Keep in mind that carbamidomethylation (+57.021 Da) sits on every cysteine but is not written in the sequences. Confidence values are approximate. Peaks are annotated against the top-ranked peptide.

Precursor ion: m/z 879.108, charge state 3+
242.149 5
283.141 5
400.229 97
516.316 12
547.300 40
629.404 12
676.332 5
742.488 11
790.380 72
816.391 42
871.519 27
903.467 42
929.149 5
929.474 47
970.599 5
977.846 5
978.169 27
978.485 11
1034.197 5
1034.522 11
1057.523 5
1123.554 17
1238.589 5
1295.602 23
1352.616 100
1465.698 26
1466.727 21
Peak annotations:
| m/z | ion |
|---|---|
| 400.23 | y4 |
| 547.30 | y5 +F |
| 676.33 | y6 +E |
| 790.38 | y7 +N |
| 903.47 | y8 +I |
| 1123.55 | y10 +GY |
| 1238.59 | y11 +N[Deamidated] |
| 1295.60 | y12 +G |
| 1352.62 | y13 +G |
| 1465.70 | y14 +L |
| 816.39 | b8 |
| 929.47 | b9 +I |
| 1057.52 | b10 +Q |
| 283.14 | b3-H2O |
| 242.15 | IQ internal |
Candidate: ATQMALEAIQILGGN[Deamidated]GYINEFPAGR
Confidence: secure, 98%
Modified residues: deamidation on N15; Chemical formula: C116H183N31O37S; Calculated mass: 2634.3112 Da; Protein match: Isovaleryl-CoA dehydrogenase, mitochondrial (ivd, Q88FM5); Position in protein: 332-356; Protein's organism: Pseudomonas putida; Precursor neutral mass: 2634.302 Da; Order not fixed by the main ion series: A1-A8, G16-Y17, P22-R25

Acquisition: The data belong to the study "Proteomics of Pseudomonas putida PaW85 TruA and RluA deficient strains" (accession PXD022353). The sample under study is from Pseudomonas putida KT2440. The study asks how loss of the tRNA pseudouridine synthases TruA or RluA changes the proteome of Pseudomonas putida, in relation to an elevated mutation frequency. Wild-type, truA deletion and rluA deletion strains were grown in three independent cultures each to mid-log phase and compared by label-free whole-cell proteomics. The sample: strain: PaW85 (KT2440 isogenic); material: whole cells; genotype: truA deletion; medium: M9 glucose + casamino acids; time: mid-log phase. Digestion: trypsin. Data were collected on LTQ Orbitrap XL.